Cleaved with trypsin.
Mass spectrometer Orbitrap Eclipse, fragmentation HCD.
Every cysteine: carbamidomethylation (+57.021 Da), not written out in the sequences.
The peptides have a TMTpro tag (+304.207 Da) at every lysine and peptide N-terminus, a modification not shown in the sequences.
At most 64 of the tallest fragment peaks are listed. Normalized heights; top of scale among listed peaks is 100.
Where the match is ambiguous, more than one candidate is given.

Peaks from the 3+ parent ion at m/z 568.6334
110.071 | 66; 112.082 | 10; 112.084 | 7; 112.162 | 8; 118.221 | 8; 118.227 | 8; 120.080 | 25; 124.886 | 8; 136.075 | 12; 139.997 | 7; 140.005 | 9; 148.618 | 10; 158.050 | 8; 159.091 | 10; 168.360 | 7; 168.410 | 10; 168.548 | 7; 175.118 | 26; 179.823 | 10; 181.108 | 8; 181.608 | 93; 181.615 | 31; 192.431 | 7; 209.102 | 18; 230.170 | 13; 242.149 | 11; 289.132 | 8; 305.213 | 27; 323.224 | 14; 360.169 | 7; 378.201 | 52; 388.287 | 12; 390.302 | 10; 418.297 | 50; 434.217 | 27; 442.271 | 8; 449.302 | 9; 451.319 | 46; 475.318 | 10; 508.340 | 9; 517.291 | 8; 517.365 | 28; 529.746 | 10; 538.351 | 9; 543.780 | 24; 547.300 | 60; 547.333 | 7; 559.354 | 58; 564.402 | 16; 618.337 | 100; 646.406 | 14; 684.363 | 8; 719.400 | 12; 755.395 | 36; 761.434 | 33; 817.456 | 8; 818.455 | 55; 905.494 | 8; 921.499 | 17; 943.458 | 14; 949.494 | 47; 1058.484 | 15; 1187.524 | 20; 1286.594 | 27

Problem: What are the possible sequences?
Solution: LVEDGMHALGAMR (prob. 99%)

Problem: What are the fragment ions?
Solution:
110.071	immonium H
175.118	y1
181.108	int. HA-CO
209.102	int. HA
242.149	int. ALG
289.132	y2-NH3
305.213	cleaved tag
360.169	y3-NH3
378.201	y7^2
390.302	a1
418.297	b1
434.217	y4
517.365	b2
529.746	y10^2
543.780	b7^2
547.300	y5
618.337	y6
646.406	b3
755.395	y7
761.434	b4
818.455	b5
921.499	a6
943.458	y9
949.494	b6
1058.484	y10
1187.524	y11
1286.594	y12